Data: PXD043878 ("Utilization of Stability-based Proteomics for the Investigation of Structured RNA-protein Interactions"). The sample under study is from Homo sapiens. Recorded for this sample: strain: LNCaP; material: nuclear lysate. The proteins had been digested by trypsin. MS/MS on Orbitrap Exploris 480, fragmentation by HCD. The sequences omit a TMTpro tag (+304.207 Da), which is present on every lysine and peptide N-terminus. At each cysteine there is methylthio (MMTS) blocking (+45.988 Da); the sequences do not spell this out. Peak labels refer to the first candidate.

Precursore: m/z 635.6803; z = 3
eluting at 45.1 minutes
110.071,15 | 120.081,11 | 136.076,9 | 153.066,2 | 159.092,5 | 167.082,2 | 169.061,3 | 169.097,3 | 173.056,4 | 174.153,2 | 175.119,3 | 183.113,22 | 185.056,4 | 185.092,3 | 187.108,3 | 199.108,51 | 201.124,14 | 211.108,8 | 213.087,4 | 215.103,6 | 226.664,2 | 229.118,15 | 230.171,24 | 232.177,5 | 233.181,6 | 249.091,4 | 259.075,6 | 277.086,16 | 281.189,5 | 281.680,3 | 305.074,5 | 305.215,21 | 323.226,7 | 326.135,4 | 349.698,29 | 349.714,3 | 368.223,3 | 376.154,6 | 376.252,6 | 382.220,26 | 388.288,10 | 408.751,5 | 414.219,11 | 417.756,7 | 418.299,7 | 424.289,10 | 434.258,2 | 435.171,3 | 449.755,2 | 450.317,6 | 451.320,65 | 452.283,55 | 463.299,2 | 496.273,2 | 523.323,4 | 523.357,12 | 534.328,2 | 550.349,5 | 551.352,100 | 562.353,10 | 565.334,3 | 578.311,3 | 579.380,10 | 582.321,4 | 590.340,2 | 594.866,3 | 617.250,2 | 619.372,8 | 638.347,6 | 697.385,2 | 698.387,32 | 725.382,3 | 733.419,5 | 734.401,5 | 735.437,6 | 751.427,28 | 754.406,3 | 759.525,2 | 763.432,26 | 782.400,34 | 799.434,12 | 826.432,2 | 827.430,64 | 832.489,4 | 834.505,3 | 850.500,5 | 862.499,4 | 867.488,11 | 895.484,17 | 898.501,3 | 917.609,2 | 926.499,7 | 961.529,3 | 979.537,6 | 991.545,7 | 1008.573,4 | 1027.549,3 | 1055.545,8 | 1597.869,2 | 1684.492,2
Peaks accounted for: 551.352 b2, 451.320 y1, 827.430 b4, 452.283 b1, 698.387 b3, 751.427 y4, 763.432 b4-CH4SO, 305.215 cleaved tag, 277.086 int M(+15.99)E, 229.118 int EV, 201.124 int EV-CO, 799.434 a4, 523.357 a2, 120.081 immonium F, 579.380 y2, 424.289 a1, 562.353 y2-NH3, 211.108 int EV-H2O, 619.372 y3-NH3, 1055.545 b6, 991.545 b6-CH4SO, 926.499 b5, 259.075 int M(+15.99)E-H2O, 376.154 int VM(+15.99)E, 979.537 y6, 215.103 int VD, 850.500 y5, 734.401 y4-NH3, 733.419 y4-H2O, 173.056 int DG, 862.499 b5-CH4SO, 249.091 int M(+15.99)E-CO, 832.489 y5-H2O, 961.529 y6-H2O, 898.501 a5, 187.108 int VD-CO, 1027.549 a6, 281.680 y2-NH3^2
Hits:
#1 FVM(+15.99)EVEVDGQK: 99%
Mods: oxidation on M3; Elemental formula: C72[13C]14H139N15[15N]4O26S; Theoretical neutral mass: 1904.0210 Da; Cleavages seen: 9 of 10; Precursor neutral mass: 1904.019 Da; Residues the ladder does not order: D8-G9